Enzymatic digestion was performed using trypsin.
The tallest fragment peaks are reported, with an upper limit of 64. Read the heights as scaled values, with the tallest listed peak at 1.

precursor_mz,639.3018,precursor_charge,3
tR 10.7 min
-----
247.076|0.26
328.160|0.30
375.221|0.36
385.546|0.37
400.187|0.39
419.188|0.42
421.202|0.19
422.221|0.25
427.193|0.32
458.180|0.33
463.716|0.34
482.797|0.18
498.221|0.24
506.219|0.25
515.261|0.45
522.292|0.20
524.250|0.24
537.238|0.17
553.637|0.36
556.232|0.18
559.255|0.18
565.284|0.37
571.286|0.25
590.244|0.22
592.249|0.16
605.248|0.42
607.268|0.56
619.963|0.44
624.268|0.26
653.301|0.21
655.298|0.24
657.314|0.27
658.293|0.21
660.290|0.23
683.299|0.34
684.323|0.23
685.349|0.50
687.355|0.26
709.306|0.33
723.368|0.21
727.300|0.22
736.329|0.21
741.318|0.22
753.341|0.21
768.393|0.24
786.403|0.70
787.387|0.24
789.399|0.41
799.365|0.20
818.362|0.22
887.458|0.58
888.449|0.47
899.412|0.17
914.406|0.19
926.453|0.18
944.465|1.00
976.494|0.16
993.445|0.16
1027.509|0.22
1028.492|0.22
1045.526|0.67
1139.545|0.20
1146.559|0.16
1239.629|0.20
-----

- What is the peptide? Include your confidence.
  YKEDFSTTGTTYFEVK (0.99)

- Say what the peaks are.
  375.221 y3; 421.202 b3; 427.193 b7-H2O++; 506.219 b9-H2O++; 522.292 y4; 565.284 y10-NH3++; 607.268 b11-H2O++; 683.299 b5; 685.349 y5; 768.393 y6-H2O; 786.403 y6; 887.458 y7; 926.453 y8-H2O; 944.465 y8; 1027.509 y9-H2O; 1028.492 y9-NH3; 1045.526 y9; 1146.559 y10

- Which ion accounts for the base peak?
  The peak at m/z 944.465 belongs to y8, i.e. the last 8 residues (GTTYFEVK), charge 1+.

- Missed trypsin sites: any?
  Uncut after K2; total 1.